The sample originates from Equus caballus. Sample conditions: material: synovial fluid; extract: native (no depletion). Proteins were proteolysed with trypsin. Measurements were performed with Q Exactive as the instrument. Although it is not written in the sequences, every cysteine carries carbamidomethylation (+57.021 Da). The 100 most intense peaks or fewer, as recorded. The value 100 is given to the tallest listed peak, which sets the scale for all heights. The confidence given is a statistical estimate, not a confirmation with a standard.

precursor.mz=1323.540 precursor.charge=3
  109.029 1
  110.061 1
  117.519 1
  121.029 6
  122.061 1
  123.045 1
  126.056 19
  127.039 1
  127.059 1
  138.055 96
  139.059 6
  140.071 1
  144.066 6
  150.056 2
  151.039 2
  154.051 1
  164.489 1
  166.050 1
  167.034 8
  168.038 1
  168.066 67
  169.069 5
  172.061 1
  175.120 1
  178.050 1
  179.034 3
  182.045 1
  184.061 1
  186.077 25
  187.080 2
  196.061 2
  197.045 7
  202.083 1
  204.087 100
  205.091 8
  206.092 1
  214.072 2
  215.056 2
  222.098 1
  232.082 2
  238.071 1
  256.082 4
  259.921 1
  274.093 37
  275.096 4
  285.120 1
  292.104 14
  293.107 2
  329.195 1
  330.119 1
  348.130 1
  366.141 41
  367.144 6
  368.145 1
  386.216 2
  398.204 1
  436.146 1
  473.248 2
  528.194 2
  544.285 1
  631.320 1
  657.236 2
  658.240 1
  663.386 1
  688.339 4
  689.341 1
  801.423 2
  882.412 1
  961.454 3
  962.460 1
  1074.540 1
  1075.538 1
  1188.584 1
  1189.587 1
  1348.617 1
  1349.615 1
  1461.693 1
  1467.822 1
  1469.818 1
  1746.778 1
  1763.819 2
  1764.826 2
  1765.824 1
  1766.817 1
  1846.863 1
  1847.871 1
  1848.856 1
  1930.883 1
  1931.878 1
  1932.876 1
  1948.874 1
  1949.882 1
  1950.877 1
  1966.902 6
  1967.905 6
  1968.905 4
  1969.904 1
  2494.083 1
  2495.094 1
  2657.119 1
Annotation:
138.055,HexNAc fragment oxonium
139.059,HexNAc fragment oxonium isotope
144.066,HexNAc fragment oxonium
168.066,HexNAc-2H2O oxonium
169.069,HexNAc-2H2O oxonium isotope
186.077,HexNAc-H2O oxonium
187.080,HexNAc-H2O oxonium isotope
204.087,HexNAc oxonium
205.091,HexNAc oxonium isotope
206.092,HexNAc oxonium 2nd isotope
274.093,NeuAc-H2O oxonium
275.096,NeuAc-H2O oxonium isotope
292.104,NeuAc oxonium
293.107,NeuAc oxonium isotope
366.141,HexHexNAc oxonium
367.144,HexHexNAc oxonium isotope
368.145,HexHexNAc oxonium 2nd isotope
386.216,y4
473.248,y5
528.194,Hex2HexNAc oxonium
657.236,HexHexNAcNeuAc oxonium
658.240,HexHexNAcNeuAc oxonium isotope
688.339,y8
689.341,y8 isotope
801.423,y9
961.454,y10
962.460,y10 isotope
1348.617,y13
1349.615,y13 isotope
1763.819,Y0
1764.826,Y0 isotope
1765.824,Y0 2nd isotope
1766.817,Y0 3rd isotope
1966.902,Y1
1967.905,Y1 isotope
1968.905,Y1 2nd isotope
1969.904,Y1 3rd isotope
Best candidate: NSTLCNLCIGSASGPGR + an N-glycan of composition HexNAc4Hex5NeuAc2 (+2204.772 Da) (site open)
Reliability: 90%
Other candidates: none found
Precursor neutral mass: 3967.598 Da